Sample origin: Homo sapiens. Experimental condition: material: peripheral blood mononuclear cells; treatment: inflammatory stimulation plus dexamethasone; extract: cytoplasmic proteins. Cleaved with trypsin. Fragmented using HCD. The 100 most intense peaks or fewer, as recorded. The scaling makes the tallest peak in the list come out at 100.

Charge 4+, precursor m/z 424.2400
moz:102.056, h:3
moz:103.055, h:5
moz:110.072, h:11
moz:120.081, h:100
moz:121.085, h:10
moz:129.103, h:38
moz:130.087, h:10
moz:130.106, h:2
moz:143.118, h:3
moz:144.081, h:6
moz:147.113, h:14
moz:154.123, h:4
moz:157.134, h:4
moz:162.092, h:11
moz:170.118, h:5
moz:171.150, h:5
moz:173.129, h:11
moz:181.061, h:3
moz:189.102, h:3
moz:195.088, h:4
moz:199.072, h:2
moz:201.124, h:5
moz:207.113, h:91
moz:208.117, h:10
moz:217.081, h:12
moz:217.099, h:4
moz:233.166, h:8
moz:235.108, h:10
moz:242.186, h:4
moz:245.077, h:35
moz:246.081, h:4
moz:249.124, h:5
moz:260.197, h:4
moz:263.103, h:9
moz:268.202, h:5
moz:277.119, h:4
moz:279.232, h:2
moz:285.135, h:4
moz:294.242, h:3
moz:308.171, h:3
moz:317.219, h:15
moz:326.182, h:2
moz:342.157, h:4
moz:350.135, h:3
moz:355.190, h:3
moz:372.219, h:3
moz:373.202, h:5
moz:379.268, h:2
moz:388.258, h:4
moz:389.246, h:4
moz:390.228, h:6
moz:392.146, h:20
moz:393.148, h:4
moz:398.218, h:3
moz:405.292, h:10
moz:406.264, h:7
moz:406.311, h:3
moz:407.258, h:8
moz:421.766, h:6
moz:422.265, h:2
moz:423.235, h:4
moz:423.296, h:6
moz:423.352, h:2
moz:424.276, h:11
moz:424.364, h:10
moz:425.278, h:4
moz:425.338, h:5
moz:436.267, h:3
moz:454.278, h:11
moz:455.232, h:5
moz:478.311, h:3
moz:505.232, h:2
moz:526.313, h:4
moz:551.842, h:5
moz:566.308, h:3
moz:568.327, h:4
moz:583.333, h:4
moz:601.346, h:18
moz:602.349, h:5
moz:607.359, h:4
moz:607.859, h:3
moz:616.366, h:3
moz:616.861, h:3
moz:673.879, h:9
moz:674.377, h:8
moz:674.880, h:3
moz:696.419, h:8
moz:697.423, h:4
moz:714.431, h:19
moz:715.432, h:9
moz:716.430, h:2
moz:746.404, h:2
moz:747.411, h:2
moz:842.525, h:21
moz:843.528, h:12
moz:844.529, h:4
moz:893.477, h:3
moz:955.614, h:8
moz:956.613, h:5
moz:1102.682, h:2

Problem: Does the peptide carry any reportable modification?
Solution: No.

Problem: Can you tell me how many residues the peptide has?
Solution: 14 residues long.

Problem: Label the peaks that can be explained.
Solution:
- 147.113: y1+ +K
- 260.197: y2+ +L
- 317.219: y3+ +G
- 454.278: y4+ +H
- 601.346: y5+ +F
- 714.431: y6+ +I
- 842.525: y7+ +K
- 421.766: y7++
- 955.614: y8+ +I
- 478.311: y8++
- 1102.682: y9+ +F
- 551.842: y9++
- 616.366: y10++ +E
- 673.879: y11++ +D
- 201.124: b2+ +IS
- 129.103: y1-H2O+
- 130.087: y1-NH3+
- 242.186: y2-H2O+
- 436.267: y4-H2O+
- 607.359: y10-H2O++
- 173.129: a2+
- 308.171: int(HGL)
- 342.157: int(FHG)
- 350.135: int(SFD)
- 392.146: int(FDE)
- 398.218: int(IFH)
- 505.232: int(DEFI)
- 526.313: int(KIFH)
- 102.056: immonium E
- 110.072: immonium H
- 120.081: immonium F
- 121.085: immonium F iso1
- 130.106: y1-H2O+ iso1
- 393.148: int(FDE) iso1
- 422.265: y7++ iso1
- 602.349: y5+ iso1
- 607.859: y10-H2O++ iso1
- 674.377: y11++ iso1
- 674.880: y11++ iso2
- 715.432: y6+ iso1
- 716.430: y6+ iso2
- 843.528: y7+ iso1
- 844.529: y7+ iso2
- 956.613: y8+ iso1

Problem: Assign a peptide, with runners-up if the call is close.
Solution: ISFDEFIKIFHGLK (very strong, 99%)

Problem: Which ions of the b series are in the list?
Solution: b2.

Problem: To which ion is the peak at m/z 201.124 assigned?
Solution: You are looking at b2+ at m/z 201.124, which corresponds to the first 2 residues (IS), charge 1+.

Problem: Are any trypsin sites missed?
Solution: Yes, 1; the enzyme did not cut after K8.

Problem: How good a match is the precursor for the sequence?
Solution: +4.1 ppm, based on a calculated m/z of 424.2383.